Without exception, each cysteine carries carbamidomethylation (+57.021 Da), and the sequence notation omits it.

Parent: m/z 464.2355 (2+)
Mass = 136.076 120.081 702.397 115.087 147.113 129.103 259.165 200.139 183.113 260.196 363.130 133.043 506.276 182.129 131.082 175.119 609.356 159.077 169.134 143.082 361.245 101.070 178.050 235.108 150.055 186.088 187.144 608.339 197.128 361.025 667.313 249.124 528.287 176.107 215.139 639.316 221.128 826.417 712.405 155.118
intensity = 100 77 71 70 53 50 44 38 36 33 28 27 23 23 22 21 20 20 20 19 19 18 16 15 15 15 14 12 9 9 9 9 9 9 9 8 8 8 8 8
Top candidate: TGCTFTLK
Assignment confidence: 0.99
Elemental formula: C40H66N10O13S | Share of listed intensity explained: 32% | Bond coverage: 6 of 7 | Protein match: Dihydrolipoyl dehydrogenase (lpdA, S5ZZX2) | Order not shown by the fragments: T4-F5
Explained peaks: 120.081 is imm F; 129.103 is y1-18; 131.082 is a2; 133.043 is imm C(cam); 147.113 is y1; 159.077 is b2; 260.196 is y2; 361.245 is y3; 609.356 is y5; 826.417 is y7

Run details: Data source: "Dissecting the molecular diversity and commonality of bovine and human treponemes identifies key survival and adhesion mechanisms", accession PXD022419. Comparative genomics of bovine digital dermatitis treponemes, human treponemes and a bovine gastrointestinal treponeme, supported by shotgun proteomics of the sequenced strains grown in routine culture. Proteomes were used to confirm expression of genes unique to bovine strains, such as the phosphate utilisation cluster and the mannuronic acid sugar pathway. Experimental condition: organism: Treponema pedis; material: cell pellet. Enzyme: trypsin. MS instrument: Q Exactive.